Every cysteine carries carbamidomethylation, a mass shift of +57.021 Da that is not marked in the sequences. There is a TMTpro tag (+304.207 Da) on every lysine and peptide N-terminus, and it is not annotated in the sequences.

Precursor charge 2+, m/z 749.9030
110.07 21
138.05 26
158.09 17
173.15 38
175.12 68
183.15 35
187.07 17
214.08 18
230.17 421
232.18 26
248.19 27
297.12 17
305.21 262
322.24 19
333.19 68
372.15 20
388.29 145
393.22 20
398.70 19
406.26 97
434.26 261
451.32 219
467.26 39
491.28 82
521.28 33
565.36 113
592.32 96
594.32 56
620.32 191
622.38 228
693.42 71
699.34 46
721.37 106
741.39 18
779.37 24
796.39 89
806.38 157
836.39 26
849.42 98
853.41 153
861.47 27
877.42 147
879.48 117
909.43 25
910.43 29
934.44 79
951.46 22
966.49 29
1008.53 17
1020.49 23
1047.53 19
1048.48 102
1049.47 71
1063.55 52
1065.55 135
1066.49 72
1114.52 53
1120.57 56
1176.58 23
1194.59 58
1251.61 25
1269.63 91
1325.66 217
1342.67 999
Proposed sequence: EGEEGAGNK
Match probability: 99%
Mods: only the fixed ones
Chemical formula: C50[13C]14H105N13[15N]4O23
Theoretical neutral mass: 1497.7920 Da
Share of listed intensity explained: 43%
Protein match: Protein PBDC1 (Pbdc1, Q9D0B6)
Residues: 166-174
Organism: Mus musculus
Neutral mass: 1497.791 Da
Order not fixed by the main ion series: E4-G5
Fragment assignments: 305.21 = tag ion, 406.26 = a1, 434.26 = b1, 451.32 = y1, 491.28 = b2, 565.36 = y2, 592.32 = a3, 620.32 = b3, 622.38 = y3, 693.42 = y4, 741.39 = prec-NH3++, 806.38 = b5, 849.42 = a6, 861.47 = y6-H2O, 877.42 = b6, 879.48 = y6, 934.44 = b7, 1008.53 = y7, 1020.49 = a8, 1047.53 = y8-H2O, 1048.48 = b8, 1065.55 = y8

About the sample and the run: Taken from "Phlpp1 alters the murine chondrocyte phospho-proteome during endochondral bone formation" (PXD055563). The sample originates from Mus musculus. Conditions of this sample: material: chondrocytes; extract: total protein (unenriched); fraction: 12. enzyme=trypsin. The spectra were recorded on Orbitrap Fusion Lumos.